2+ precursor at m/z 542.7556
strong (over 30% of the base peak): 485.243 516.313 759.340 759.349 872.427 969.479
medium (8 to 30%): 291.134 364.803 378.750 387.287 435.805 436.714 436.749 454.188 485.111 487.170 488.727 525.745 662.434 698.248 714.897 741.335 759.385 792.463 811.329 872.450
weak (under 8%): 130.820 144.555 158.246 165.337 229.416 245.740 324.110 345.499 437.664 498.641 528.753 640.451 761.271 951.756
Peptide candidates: {"DPLY[Phospho]EIVR": "very strong"}
Formula: C46H74N11O17P
Theoretical neutral mass: 1083.5002 Da
Mass error: -3.3 ppm
From protein: Activity-dependent neuroprotector homeobox protein (ADNP, Q9H2P0)
Stretches of unproven order: V7-R8
Annotated peaks: 516.31 = y4, 759.34 = y5, 872.43 = y6, 436.71 = y6(2+), 969.48 = y7, 485.24 = y7(2+), 698.25 = b5, 811.33 = b6, 741.34 = y5-18

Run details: Source species: Homo sapiens. Sample details: strain: HEK293T; material: cell lysate; extract: TiO2 phosphopeptide enrichment. Protein cleavage by trypsin.